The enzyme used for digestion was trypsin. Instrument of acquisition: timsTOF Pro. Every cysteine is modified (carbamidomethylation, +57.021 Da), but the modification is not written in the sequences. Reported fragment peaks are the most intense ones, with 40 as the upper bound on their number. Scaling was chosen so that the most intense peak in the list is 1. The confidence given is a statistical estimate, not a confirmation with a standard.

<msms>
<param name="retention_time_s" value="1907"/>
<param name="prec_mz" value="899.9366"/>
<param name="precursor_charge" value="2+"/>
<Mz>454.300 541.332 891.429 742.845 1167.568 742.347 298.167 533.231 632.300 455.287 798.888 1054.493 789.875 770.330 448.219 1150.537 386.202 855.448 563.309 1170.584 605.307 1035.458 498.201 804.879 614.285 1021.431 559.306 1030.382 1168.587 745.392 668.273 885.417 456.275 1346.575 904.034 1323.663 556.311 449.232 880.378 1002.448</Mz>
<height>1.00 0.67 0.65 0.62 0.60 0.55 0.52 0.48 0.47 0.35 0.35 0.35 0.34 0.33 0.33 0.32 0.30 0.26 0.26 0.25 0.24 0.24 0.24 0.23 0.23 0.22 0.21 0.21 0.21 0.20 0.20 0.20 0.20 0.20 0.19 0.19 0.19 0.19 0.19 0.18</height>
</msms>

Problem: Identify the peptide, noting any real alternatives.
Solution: TTICGVLECSHSPPLK
Confidence: confident

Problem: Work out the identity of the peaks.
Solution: y4 (454.300), b5 (533.231), y5 (541.332), b6-H2O (614.285), b6 (632.300), y13(2+) (742.347), y13(2+) 13C (742.845), b7 (745.392), b14(2+) (770.330), y14-H2O(2+) (789.875), y14(2+) (798.888), precursor-NH3(2+) (891.429), y9 (1054.493), y10-NH3 (1150.537), y10 (1167.568), y12 (1323.663)